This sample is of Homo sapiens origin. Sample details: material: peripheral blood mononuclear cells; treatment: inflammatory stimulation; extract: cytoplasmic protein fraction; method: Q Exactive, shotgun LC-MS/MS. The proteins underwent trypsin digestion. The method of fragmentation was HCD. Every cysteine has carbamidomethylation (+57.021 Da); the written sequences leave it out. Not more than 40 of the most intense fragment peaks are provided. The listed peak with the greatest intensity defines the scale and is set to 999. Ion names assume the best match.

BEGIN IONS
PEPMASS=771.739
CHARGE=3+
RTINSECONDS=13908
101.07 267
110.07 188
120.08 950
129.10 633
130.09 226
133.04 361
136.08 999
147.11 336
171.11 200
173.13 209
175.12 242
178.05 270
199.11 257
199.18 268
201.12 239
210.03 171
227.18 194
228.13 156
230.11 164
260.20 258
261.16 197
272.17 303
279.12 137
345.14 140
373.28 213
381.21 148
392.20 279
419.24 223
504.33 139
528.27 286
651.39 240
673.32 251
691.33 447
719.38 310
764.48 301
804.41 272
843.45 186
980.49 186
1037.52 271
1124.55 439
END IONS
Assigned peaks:
147.11	y1+ +K
260.20	y2+ +L
373.28	y3+ +L
504.33	y4+ +M
651.39	y5+ +F
764.48	y6+ +L
199.11	b2+ +TP
528.27	b5+ +TVE
691.33	b6+ +Y
804.41	b7+ +I
129.10	y1-H2O+
130.09	y1-NH3+
381.21	b4-H2O+
673.32	b6-H2O+
171.11	a2+
173.13	internal TV-CO
199.18	internal IL-CO
201.12	internal TV
227.18	internal IL
228.13	internal NI
230.11	internal TQ
261.16	internal LF
279.12	internal FM
392.20	internal LFM
101.07	imm(Q)
120.08	imm(F)
133.04	imm(C(cam))
136.08	imm(Y)
Ranking: {"TPTVEYICTQQNILFMLLK selected as M+1": "probable"}
Chemical formula: C105H170N24O30S2; Calculated mass: 2311.1956 Da; Bond coverage: 10 of 18; From protein: Calcium-binding protein 39 (CAB39, Q9Y376); Organism: Homo sapiens